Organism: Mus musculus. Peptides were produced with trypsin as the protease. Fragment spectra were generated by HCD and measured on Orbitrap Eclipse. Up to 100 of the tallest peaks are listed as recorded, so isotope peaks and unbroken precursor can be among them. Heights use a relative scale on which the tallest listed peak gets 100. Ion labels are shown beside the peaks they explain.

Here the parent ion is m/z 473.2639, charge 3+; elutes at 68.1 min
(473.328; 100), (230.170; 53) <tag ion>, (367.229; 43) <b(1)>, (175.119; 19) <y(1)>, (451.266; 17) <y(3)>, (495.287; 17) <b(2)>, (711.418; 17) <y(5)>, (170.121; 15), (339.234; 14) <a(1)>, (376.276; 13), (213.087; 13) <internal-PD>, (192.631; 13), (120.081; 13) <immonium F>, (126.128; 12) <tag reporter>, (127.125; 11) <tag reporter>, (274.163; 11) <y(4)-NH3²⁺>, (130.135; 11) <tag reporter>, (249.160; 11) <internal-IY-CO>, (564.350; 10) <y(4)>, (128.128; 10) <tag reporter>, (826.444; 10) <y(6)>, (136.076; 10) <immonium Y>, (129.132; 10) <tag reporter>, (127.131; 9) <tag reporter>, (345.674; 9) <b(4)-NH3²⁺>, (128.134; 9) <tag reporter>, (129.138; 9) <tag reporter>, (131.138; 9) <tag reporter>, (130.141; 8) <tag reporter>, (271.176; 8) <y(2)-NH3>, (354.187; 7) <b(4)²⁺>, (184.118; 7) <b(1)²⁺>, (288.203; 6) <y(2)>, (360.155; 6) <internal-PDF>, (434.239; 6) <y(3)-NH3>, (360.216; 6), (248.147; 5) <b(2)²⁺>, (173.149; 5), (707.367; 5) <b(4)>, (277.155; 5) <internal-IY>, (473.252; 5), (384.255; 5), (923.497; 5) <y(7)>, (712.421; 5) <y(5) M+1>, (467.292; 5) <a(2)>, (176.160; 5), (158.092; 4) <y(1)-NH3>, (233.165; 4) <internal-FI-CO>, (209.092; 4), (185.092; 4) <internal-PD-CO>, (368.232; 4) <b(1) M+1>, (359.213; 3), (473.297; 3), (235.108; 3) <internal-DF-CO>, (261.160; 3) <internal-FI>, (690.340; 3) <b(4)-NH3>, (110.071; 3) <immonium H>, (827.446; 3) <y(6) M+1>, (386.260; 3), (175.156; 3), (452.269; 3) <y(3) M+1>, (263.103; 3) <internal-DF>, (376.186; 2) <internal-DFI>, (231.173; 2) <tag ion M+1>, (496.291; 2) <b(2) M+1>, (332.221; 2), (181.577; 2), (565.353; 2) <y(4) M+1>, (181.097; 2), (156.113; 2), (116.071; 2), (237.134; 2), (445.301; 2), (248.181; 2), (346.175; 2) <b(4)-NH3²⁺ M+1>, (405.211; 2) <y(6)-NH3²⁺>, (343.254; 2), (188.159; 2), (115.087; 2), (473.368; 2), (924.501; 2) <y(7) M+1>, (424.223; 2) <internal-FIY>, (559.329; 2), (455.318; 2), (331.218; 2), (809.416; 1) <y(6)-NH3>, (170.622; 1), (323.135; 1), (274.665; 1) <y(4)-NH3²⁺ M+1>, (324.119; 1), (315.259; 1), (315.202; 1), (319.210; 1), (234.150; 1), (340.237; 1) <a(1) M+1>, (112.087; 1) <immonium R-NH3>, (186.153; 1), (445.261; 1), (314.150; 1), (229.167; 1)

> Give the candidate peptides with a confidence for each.
[+229.1629]-HQPDFIYLR - 99%

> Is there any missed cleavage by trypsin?
No site was missed.